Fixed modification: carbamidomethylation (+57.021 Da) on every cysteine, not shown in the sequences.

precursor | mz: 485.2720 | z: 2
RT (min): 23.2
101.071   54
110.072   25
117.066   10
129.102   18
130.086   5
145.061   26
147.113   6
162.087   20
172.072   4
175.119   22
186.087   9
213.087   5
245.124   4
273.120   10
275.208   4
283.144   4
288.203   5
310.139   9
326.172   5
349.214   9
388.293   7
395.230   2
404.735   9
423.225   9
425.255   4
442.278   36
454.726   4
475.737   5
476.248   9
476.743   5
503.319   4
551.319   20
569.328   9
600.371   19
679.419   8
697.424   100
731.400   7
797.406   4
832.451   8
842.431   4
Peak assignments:
* 147.113 = y(1) +K
* 275.208 = y(2) +K
* 388.293 = y(3) +L
* 503.319 = y(4) +D
* 600.371 = y(5) +P
* 697.424 = y(6) +P
* 349.214 = y(6)^2
* 145.061 = b(2) +SG
* 273.120 = b(3) +Q
* 129.102 = y(1)-H2O
* 130.086 = y(1)-NH3
* 679.419 = y(6)-H2O
* 404.735 = y(7)-NH3^2
* 117.066 = a(2)
* 245.124 = a(3)
* 186.087 = int GQ
* 213.087 = int PD
* 310.139 = int PPD
* 326.172 = int PDL
* 423.225 = int PPDL
* 551.319 = int PPDLK
* 101.071 = Imm-Q
Assignment: SGQPPDLKK
Estimated confidence: 99%
Elemental formula: C42H72N12O14 | Theoretical neutral mass: 968.5291 Da | Explained intensity: 66% | Bonds covered: 7 of 8 | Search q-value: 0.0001 | Stretches of unproven order: S1-G2

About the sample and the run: For digestion, trypsin was used. Acquired on Q Exactive.